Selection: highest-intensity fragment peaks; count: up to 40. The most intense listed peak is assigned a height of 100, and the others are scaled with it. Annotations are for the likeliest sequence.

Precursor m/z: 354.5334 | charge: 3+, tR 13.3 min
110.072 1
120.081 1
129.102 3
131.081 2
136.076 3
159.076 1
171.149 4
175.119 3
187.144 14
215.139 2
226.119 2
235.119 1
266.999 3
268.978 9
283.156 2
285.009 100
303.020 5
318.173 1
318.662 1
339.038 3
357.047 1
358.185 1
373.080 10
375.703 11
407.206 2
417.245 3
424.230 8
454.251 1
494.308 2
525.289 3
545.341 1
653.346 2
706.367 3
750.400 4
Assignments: [(175.12, "y1 +R"), (454.25, "y4 +HAA"), (525.29, "y5 +A"), (653.35, "y6 +Q"), (750.40, "y7 +P"), (375.70, "y7²⁺"), (424.23, "y8²⁺ +P"), (283.16, "y8³⁺"), (215.14, "b2 +TL"), (318.66, "y6-NH3²⁺"), (187.14, "a2"), (110.07, "immonium H")]
ID: TLPPQAHAAR
Probability: 99%
Mods: none
Cleavages seen: 6 of 9
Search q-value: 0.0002
Source protein: Transcriptional coactivator p100 (A0A0F7SXJ9)

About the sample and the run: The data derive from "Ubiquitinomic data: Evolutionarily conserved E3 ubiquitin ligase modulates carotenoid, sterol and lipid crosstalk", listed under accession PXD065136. Organism of origin: Phaffia rhodozyma. Sample details: strain: CBS 6938; genotype: wild type; material: cells; time: 12 h culture; extract: K-ε-GG ubiquitin remnant peptide enrichment. Enzyme: trypsin. Acquisition: HCD on Q Exactive HF-X.